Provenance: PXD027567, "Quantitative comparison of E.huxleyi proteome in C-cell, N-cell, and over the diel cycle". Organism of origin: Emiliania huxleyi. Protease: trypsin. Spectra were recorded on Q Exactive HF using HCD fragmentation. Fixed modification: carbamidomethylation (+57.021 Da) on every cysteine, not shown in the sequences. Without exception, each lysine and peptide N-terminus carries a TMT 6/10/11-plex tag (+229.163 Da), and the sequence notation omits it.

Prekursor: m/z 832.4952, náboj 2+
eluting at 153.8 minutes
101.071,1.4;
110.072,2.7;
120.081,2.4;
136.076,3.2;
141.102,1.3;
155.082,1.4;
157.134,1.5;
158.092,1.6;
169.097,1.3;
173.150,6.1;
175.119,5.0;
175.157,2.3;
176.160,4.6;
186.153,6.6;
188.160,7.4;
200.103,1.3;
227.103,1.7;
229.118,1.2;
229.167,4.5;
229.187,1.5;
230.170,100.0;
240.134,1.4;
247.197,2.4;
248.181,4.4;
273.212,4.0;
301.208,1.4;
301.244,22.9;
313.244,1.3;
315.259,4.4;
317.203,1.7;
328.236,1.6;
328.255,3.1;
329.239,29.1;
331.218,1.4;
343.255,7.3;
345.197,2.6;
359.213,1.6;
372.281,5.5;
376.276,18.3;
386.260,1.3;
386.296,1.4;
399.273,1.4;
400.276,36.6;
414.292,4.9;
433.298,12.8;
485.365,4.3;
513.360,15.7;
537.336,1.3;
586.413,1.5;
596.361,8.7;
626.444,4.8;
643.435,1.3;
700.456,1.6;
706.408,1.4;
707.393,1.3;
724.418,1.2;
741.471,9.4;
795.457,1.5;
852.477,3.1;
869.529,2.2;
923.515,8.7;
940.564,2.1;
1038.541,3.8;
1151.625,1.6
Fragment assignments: {"376.276": "y1", "433.298": "y2", "596.361": "y3", "724.418": "y4", "795.457": "y5", "852.477": "y6", "923.515": "y7", "1038.541": "y8", "1151.625": "y9", "329.239": "b1", "400.276": "b2", "513.360": "b3", "626.444": "b4", "741.471": "b5", "869.529": "b7", "940.564": "b8", "706.408": "y4-H2O", "707.393": "y4-NH3", "301.244": "a1", "372.281": "a2", "485.365": "a3", "200.103": "internal AQ", "229.118": "internal LD", "101.071": "imm. Q", "136.076": "imm. Y", "230.170": "intact tag"}
Ranked matches:
1) VAILDAGAQYGK [99%]
Molecular formula: C70[13C]8H128N16[15N]2O21
Monoisotopic mass: 1662.9711 Da
Matched intensity: 74%
Cleavages seen: 11 of 11
Order not fixed by the main ion series: none